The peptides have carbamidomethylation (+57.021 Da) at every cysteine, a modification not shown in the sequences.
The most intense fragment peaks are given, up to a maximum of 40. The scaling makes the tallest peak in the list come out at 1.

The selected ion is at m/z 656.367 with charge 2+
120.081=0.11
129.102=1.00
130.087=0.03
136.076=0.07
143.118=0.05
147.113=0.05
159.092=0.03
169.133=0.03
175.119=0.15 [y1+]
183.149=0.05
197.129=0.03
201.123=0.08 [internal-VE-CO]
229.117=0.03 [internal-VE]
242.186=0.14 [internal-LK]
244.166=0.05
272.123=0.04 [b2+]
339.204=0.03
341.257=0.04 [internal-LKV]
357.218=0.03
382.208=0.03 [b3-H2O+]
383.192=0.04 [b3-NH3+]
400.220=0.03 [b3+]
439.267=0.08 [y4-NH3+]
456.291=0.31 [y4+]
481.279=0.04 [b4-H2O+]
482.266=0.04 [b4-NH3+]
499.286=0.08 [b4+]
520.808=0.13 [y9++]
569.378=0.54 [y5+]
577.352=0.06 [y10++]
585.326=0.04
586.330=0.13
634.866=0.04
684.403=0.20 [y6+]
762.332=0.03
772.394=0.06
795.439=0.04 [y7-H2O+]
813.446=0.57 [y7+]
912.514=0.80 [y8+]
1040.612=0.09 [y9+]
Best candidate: (carb)-DLKVEDIPLAR
Estimated confidence: moderate, 80%
Close rivals: nothing close
Neutral mass: 1310.719 Da

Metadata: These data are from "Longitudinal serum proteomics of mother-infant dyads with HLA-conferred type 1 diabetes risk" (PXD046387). The specimen is from Homo sapiens. The sample: material: serum; clinical group: HLA-conferred type 1 diabetes risk; time: time of delivery. The protein sample was treated with trypsin for digestion. Spectra from Q Exactive HF, fragmentation method HCD.